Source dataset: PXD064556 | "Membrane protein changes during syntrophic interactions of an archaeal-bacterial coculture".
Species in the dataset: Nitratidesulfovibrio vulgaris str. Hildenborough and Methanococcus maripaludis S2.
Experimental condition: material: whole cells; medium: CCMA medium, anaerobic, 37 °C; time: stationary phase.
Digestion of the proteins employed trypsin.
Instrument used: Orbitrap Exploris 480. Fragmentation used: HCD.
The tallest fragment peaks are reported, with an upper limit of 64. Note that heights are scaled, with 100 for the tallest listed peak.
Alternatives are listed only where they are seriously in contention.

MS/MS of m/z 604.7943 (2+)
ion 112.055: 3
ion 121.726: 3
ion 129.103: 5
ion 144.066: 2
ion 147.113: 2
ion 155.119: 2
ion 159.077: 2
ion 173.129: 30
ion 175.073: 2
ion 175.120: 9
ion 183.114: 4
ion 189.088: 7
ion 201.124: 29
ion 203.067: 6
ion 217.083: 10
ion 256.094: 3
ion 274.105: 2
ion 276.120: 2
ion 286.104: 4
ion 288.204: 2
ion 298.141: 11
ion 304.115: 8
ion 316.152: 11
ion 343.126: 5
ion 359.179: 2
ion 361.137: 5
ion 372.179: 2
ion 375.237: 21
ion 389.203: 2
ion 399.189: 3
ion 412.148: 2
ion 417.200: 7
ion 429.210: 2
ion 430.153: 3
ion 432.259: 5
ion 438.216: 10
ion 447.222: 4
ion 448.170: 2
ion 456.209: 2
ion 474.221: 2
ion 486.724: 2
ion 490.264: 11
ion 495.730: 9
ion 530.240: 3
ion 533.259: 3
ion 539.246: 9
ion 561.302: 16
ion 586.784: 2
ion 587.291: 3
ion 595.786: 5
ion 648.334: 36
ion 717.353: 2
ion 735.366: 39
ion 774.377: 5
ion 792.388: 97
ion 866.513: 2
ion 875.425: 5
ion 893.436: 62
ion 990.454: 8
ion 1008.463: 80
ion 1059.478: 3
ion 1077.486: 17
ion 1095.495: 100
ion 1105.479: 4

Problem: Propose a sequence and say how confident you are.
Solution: ISDTGSSADSIR (near certain)

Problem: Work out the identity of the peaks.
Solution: 159.08 is int(TG); 173.13 is a_2; 175.07 is int(SS); 175.12 is y_1; 183.11 is b_2-H2O; 189.09 is int(DT-CO); 201.12 is b_2; 203.07 is int(SD); 217.08 is int(DT); 256.09 is int(DTG-H2O); 274.11 is int(DTG); 286.10 is int(SDT-H2O); 288.20 is y_2; 298.14 is b_3-H2O; 304.12 is int(SDT); 316.15 is b_3; 359.18 is y_7-H2O(2+); 361.14 is int(SDTG); 375.24 is y_3; 389.20 is a_4; 399.19 is b_4-H2O; 417.20 is b_4; 438.22 is y_9-H2O(2+); 447.22 is y_9(2+); 456.21 is b_5-H2O; 474.22 is b_5; 490.26 is y_4; 495.73 is y_10-H2O(2+); 539.25 is y_11-H2O(2+); 561.30 is y_5; 595.79 is prec-H2O(2+); 648.33 is y_6; 717.35 is y_7-H2O; 735.37 is y_7; 774.38 is y_8-H2O; 792.39 is y_8; 875.43 is y_9-H2O; 893.44 is y_9; 990.45 is y_10-H2O; 1008.46 is y_10; 1077.49 is y_11-H2O; 1095.50 is y_11

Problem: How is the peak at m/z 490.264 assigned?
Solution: m/z 490.264: y_4, the last 4 residues (DSIR), charge 1+.

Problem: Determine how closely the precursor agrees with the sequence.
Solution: m/z calculated: 604.7913. Resulting error: +5.0 ppm.

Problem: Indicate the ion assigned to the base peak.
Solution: m/z 1095.495 corresponds to y_11, i.e. the last 11 residues (SDTGSSADSIR), charge 1+.

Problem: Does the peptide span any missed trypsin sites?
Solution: No.